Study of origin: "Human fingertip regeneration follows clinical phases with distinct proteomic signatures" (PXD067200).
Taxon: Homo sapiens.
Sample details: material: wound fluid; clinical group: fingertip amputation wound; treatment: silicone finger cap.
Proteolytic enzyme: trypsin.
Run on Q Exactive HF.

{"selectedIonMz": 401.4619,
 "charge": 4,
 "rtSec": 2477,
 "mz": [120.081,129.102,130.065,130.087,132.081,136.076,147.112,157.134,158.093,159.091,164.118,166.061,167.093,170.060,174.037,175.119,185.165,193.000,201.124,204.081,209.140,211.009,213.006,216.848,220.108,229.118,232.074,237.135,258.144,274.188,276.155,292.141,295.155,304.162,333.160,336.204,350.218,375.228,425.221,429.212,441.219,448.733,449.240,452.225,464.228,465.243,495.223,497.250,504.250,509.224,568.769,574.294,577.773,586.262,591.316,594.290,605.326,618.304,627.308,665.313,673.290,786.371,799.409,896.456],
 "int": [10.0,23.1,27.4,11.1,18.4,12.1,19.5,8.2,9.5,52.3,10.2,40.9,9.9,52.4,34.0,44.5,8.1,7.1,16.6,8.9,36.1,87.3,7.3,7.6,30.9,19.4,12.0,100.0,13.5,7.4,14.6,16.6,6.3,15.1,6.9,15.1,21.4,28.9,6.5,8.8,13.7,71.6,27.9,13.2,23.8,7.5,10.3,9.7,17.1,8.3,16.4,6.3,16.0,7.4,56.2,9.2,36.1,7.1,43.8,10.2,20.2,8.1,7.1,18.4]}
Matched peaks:
175.119	y1
274.188	y2
605.326	y5
799.409	y6
896.456	y7
448.733	y7++
577.773	y9++
627.308	y10++
464.228	y11+++
497.250	y12+++
350.218	b3
158.093	y1-NH3
504.250	y8-H2O++
568.769	y9-H2O++
618.304	y10-H2O++
185.165	a2
336.204	internal-VHV
465.243	internal-VHVE
495.223	internal-HVEE
ID: LVHVEEPH[Carbamidomethyl]TETVR (0.90)
Molecular formula: C69H111N21O23; Share of listed intensity explained: 29%; Bond coverage: 9 of 12; From protein: Alpha-2-macroglobulin (A2M, P01023); Location: 720-732; Precursor neutral mass: 1601.818 Da